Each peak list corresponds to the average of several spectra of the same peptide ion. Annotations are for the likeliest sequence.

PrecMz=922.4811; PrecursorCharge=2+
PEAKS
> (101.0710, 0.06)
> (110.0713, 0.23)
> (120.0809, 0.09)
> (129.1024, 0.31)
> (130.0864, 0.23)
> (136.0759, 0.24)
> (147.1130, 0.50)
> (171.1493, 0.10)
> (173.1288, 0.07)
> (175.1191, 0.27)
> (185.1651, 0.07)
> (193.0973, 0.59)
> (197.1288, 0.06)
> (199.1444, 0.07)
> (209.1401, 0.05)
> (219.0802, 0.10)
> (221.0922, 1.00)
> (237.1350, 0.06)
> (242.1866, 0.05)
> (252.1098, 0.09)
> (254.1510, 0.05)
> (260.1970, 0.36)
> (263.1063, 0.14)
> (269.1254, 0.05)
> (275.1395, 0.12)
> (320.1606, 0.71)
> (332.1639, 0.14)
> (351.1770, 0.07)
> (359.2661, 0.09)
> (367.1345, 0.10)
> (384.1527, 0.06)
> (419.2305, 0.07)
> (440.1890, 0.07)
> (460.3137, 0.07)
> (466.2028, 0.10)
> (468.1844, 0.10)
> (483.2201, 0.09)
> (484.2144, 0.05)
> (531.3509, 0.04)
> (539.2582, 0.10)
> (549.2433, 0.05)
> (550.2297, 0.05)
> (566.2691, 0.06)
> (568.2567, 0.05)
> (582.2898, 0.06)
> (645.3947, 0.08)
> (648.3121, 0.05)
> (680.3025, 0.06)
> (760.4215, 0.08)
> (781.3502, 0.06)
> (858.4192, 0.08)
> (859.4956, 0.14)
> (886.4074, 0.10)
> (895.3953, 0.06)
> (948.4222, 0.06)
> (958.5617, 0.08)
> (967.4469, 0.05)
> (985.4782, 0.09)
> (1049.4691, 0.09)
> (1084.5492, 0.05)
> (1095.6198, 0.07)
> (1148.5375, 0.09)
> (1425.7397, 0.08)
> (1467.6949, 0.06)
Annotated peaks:
immonium H	110.0713
y1-H2O	129.1024
y1-NH3	130.0864
immonium Y	136.0759
y1	147.1130
int VV-CO	171.1493
a2	193.0973
int VV	199.1444
int HV-CO	209.1401
b2	221.0922
int HV	237.1350
y2-H2O	242.1866
int NH	252.1098
y2	260.1970
b3	320.1606
int NHV	351.1770
y3	359.2661
int N(deam)NH	367.1345
b4	419.2305
y4	460.3137
int N(deam)NHV	466.2028
int TN(deam)NH	468.1844
y5	531.3509
y6	645.3947
b12-H2O++	648.3121
y7	760.4215
a8	858.4192
y8	859.4956
b8	886.4074
y9	958.5617
b9	985.4782
b10	1084.5492
y10	1095.6198
y13	1425.7397
b14-H2O	1467.6949
Top candidate: GYVVTN(deam)NHVVDNATVIK (0.55); or GYVVTNN(deam)HVVDNATVIK (0.45)
Positional isomers that this scan does not fully resolve.
Taxon: Escherichia coli

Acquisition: The sample was taken from Escherichia coli. Tandem mass spectra were obtained by HCD.